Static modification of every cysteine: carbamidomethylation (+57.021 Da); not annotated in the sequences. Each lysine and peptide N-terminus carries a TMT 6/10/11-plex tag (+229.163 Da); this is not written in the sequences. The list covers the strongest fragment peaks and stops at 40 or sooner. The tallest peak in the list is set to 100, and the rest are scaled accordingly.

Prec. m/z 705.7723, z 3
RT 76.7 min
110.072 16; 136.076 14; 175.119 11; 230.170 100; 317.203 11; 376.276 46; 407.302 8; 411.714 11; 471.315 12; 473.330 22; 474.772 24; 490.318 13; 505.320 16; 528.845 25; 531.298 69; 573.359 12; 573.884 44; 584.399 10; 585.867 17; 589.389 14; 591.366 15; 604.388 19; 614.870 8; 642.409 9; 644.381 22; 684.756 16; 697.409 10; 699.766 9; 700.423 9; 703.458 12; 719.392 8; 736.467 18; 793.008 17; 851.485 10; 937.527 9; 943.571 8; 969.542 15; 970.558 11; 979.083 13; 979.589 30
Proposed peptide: SVDIPLDKTVVNK, probability 99%
Formula: C87[13C]12H170N19[15N]3O27; Calculated mass: 2114.2919 Da; Share of listed intensity explained: 49%; Backbone bonds with an ion: 7 of 12; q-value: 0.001; Taxon: Mus musculus; Precursor neutral mass: 2114.295 Da; Specificity: one end was not made by the enzyme; Order taken from the database: V2-D3, P5-D7, K8-V10
Assigned peaks: intact tag 230.170, b1 317.203, y1 376.276, y2 490.318, b3 531.298, y6 2+ 573.884, y3 589.389, b4 644.381, p-H2O 3+ 699.766, y9 2+ 736.467, y10 2+ 793.008, b7 969.542

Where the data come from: The analysed material came from Mus musculus. For digestion, trypsin was used. Instrument | Q Exactive.